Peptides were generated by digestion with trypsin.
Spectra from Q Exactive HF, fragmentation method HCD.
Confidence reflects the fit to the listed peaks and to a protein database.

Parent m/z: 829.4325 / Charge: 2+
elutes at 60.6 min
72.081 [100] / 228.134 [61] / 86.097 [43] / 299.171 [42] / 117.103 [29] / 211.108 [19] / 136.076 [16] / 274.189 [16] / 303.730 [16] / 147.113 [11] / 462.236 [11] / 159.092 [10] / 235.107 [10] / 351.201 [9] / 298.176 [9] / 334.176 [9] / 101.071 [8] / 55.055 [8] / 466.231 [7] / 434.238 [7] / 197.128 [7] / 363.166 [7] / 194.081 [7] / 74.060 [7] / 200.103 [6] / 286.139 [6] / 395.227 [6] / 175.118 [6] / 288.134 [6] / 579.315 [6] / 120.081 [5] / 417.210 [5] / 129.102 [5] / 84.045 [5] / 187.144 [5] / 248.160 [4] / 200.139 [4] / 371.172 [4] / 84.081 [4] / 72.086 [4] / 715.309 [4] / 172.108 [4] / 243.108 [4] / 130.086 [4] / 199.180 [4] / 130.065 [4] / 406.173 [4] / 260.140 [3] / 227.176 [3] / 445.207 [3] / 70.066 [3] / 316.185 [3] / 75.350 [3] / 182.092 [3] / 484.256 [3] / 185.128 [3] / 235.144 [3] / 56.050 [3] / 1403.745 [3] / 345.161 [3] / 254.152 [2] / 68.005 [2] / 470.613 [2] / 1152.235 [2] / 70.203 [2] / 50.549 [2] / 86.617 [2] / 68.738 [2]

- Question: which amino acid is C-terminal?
  The residue is lysine (K).

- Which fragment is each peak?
  72.081 = Imm-V; 84.045 = Imm-Q-NH3; 84.081 = Imm-K-NH3; 86.097 = Imm-L/I; 101.071 = Imm-Q; 120.081 = Imm-F; 129.102 = y1-H2O; 130.086 = y1-NH3; 136.076 = Imm-Y; 147.113 = y1; 172.108 = int(QA-CO); 200.103 = int(QA); 200.139 = a2; 211.108 = b2-NH3; 228.134 = b2; 235.107 = int(AY); 243.108 = int(NQ); 286.139 = int(LDG); 299.171 = b3; 334.176 = y3-NH3; 351.201 = y3; 363.166 = int(QAY); 406.173 = int(NQY); 434.238 = a4; 445.207 = b4-NH3; 462.236 = b4; 466.231 = y4; 579.315 = y5

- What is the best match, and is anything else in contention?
  VQAYVLNQYLDGFK
How sure: 0.99
Other candidates: none close

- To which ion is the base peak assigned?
  At m/z 72.081: Imm-V, corresponding to the immonium ion of valine.

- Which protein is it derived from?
  Oligopeptidase F (R53137_KAKDMLNK_01065, A0ABN9YU91), residues 458 to 471; it is shared, with other genes numbering 1.

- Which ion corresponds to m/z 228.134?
  m/z 228.134 is assigned as b2, that is, the first 2 residues (VQ), charge 1+.